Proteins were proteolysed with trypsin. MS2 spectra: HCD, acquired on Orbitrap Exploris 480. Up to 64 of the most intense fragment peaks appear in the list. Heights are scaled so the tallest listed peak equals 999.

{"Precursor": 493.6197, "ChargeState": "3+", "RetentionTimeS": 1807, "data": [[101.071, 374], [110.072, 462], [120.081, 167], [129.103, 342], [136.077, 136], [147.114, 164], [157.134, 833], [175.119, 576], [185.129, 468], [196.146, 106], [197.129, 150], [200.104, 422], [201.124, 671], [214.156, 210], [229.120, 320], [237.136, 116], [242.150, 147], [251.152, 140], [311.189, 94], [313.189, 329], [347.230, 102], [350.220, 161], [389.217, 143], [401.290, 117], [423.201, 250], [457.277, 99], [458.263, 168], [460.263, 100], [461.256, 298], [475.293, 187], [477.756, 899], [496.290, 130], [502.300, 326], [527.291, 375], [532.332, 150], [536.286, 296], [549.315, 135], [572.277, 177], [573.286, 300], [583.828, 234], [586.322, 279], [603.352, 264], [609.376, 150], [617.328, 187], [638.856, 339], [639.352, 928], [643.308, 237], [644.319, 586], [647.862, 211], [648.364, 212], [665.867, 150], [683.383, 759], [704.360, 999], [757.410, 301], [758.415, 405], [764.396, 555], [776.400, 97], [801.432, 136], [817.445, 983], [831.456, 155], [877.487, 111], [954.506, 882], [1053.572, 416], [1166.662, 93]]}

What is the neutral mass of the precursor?
From (m/z − 1.00728) × 3 we get 1477.837 Da.

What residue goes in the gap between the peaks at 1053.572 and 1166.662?
Observed difference: 113.090. Matching residue: leucine or isoleucine (L/I). Residue mass: 113.084.

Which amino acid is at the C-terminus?
R (arginine).

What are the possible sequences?
LAQIVHLSDLVDR
Confidence in the match: 99%

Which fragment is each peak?
704.360 y6 | 817.445 y7 | 639.352 y11-NH3^2 | 477.756 y8^2 | 954.506 y8 | 157.134 a2 | 683.383 y12^2 | 201.124 internal LS | 175.119 y1 | 185.129 b2 | 110.072 H immonium | 200.104 internal AQ | 1053.572 y9 | 527.291 y9^2 | 101.071 Q immonium | 638.856 y11-H2O^2 | 313.189 b3 | 502.300 y4 | 229.120 internal DL | 583.828 y10^2 | 648.364 y11^2 isotope | 647.862 y11^2 | 214.156 internal QI-CO | 617.328 y5 | 350.220 internal IVH | 242.150 internal QI | 389.217 y3 | 251.152 internal HL | 237.136 internal VH | 1166.662 y10

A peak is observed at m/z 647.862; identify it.
m/z 647.862 is due to y11^2, that is, the last 11 residues (QIVHLSDLVDR), charge 2+.

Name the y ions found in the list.
y1, y3, y4, y5, y6, y7, y8, y9, y10, y11 and y12.

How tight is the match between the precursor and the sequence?
Calc. m/z 493.6157, error +8.1 ppm.

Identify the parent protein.
HD domain protein (DVU_2551, Q728Q2, Nitratidesulfovibrio vulgaris), residues 96 to 108.